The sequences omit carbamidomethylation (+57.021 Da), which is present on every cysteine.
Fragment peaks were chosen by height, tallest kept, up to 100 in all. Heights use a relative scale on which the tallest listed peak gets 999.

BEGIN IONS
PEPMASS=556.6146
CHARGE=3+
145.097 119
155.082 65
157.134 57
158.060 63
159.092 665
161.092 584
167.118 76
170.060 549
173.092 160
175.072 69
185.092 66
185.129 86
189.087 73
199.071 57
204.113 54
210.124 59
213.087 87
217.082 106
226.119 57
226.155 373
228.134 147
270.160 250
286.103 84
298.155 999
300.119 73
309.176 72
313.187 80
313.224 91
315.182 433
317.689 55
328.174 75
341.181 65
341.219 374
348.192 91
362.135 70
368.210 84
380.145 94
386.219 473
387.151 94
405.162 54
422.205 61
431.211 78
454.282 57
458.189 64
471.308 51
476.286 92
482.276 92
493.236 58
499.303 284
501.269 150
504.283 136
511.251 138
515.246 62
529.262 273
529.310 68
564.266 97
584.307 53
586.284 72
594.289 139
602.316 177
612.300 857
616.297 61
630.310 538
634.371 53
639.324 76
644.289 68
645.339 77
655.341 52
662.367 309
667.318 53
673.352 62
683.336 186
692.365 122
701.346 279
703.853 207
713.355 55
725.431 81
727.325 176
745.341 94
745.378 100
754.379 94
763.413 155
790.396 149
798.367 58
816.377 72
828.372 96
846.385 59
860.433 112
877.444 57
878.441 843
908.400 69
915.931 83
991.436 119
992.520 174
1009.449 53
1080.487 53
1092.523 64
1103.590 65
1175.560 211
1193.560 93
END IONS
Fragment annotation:
161.092  y2
790.396  y8
315.182  b2
386.219  b3
499.303  b4
662.367  b5
763.413  b6
878.441  b7
1103.590  b9
703.853  b12^2
754.379  b13^2
298.155  b2-NH3
368.210  b3-H2O
482.276  b4-NH3
645.339  b5-NH3
860.433  b7-H2O
431.211  b7-NH3^2
745.378  b13-H2O^2
471.308  a4
634.371  a5
313.187  int. PKS
313.224  int. KAL
341.181  int. DPK
348.192  int. ALY
362.135  int. YTD-H2O
380.145  int. YTD
405.162  int. SSET
476.286  int. KALY
529.262  int. PKSSE
630.310  int. PKSSET
159.092  W immonium
Proposed sequence: WKALYTDPKSSETAA, confident, 99%
Modified residues: none
Chemical formula: C75H114N18O25
Monoisotopic mass: 1666.8203 Da
Share of listed intensity explained: 47%
Bonds covered: 9 of 14
Protein: Retinoid-inducible serine carboxypeptidase (Scpep1, Q920A5)
Protein positions: 399-413
Organism: Mus musculus
Neutral mass: 1666.822 Da
Stretches of unproven order: W1-K2, P8-K9, S10-E12

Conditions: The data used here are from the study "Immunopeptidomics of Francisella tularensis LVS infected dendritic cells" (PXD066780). Prep note: protease digestion skipped. The data come from Q Exactive.